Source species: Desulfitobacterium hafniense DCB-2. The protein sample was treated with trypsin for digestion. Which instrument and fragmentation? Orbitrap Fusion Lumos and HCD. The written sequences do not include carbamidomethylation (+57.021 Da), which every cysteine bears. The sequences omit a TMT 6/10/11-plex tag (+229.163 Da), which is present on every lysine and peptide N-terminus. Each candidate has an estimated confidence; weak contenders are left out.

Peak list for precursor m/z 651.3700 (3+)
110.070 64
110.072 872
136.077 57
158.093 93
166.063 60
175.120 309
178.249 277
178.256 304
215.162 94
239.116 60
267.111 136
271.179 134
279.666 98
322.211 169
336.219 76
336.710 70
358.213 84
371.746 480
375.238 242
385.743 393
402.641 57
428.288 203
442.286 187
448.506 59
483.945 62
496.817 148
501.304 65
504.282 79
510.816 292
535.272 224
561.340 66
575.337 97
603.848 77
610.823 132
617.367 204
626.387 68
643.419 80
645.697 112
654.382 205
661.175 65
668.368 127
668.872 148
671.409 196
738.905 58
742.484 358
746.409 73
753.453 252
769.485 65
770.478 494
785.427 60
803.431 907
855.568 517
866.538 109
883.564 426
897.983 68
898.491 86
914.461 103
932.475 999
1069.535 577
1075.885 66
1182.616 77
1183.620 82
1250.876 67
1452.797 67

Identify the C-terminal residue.
R (arginine).

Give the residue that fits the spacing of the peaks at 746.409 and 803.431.
Spacing 57.022 -> glycine (G), residue mass 57.021.

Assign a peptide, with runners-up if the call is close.
RDGIVIHEGELESLR (confident)

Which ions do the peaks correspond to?
175.120 y1, 375.238 y3, 504.282 y4, 617.367 y5, 746.409 y6, 803.431 y7, 932.475 y8, 1069.535 y9, 535.272 y9 2+, 1182.616 y10, 501.304 b2, 279.666 b3 2+, 671.409 b4, 770.478 b5, 385.743 b5 2+, 883.564 b6, 442.286 b6 2+, 510.816 b7 2+, 575.337 b8 2+, 603.848 b9 2+, 668.368 b10 2+, 158.093 y1-NH3, 271.179 y2-NH3, 358.213 y3-NH3, 785.427 y7-H2O, 914.461 y8-H2O, 654.382 b4-NH3, 753.453 b5-NH3, 866.538 b6-NH3, 742.484 a5, 855.568 a6, 645.697 p-NH3 3+, 239.116 int HE-CO, 267.111 int HE, 110.072 imm H, 668.872 b10 2+ isotope, 1183.620 y10 isotope